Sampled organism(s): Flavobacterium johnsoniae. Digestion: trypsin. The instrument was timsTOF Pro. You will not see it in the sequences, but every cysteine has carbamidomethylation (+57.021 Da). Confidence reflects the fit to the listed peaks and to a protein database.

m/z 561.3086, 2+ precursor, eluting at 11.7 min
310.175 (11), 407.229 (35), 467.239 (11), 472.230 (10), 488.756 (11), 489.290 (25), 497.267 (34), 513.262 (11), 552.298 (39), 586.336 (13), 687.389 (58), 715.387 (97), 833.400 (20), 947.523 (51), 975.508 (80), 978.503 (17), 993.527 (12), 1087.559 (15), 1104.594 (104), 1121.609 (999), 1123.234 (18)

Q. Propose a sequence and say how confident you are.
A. GFRKPEPYK, probability 99%

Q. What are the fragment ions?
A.
- y2, 310.175
- y3, 407.229
- b4, 489.290
- precursor-H2O++, 552.298
- b5, 586.336
- a6, 687.389
- b6, 715.387
- b8, 975.508
- precursor, 1121.609

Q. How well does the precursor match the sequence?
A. Using the theoretical m/z of 561.3087, one obtains an error of -0.3 ppm.

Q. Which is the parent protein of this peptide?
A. Large ribosomal subunit protein uL6 (rplF, A5FN06), residues 153 to 161.